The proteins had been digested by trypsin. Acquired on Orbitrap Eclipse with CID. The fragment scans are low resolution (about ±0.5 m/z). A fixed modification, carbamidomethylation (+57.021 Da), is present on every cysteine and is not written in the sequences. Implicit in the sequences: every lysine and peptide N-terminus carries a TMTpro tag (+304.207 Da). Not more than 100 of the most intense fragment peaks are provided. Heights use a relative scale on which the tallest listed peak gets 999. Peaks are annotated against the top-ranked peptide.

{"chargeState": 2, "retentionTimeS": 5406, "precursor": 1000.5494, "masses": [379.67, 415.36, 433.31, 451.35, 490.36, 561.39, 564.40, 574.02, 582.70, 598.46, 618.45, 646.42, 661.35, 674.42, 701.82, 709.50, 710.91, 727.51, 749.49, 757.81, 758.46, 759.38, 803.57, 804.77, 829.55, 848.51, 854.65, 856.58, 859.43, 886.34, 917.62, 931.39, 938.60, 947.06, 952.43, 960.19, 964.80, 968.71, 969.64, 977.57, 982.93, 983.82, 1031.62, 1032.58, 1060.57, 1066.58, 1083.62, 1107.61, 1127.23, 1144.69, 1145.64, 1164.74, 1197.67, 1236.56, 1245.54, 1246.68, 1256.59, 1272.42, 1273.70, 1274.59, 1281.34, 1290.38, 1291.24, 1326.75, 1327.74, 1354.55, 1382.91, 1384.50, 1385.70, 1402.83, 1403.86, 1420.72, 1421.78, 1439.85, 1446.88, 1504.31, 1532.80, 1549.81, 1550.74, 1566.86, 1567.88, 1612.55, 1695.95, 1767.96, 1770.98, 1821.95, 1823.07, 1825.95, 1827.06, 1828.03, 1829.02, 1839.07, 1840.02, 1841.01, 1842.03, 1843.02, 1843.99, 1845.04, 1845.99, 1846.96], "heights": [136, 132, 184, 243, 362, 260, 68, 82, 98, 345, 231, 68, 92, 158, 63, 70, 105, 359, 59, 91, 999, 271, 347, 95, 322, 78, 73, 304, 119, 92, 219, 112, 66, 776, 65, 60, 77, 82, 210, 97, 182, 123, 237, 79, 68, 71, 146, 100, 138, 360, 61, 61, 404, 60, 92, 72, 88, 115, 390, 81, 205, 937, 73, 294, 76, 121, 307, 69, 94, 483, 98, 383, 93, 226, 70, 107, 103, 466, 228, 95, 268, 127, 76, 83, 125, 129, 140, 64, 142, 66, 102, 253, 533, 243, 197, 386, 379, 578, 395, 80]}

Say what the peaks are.
451.35 y1 +K | 598.46 y2 +F | 727.51 y3 +E | 856.58 y4 +E | 969.64 y5 +L | 1083.62 y6 +N | 1197.67 y7 +N | 1326.75 y8 +E | 1439.85 y9 +L | 1567.88 y10 +Q | 433.31 b1 +Q | 561.39 b2 +Q | 674.42 b3 +L | 803.57 b4 +E | 917.62 b5 +N | 1031.62 b6 +N | 1144.69 b7 +L | 1273.70 b8 +E | 1402.83 b9 +E | 1549.81 b10 +F | 709.50 y3-H2O | 1066.58 y6-NH3 | 1385.70 b9-NH3 | 1532.80 b10-NH3 | 646.42 a3 | 1032.58 b6 M+1 | 1145.64 b7 M+1 | 1274.59 b8 M+1 | 1327.74 y8 M+1 | 1403.86 b9 M+1 | 1550.74 b10 M+1

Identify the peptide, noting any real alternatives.
QQLENNLEEFK - very strong

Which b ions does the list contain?
b1, b2, b3, b4, b5, b6, b7, b8, b9 and b10.

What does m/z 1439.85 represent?
The ion at m/z 1439.85 is y9, corresponding to the last 9 residues (LENNLEEFK), charge 1+.

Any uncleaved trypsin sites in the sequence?
Count: 0.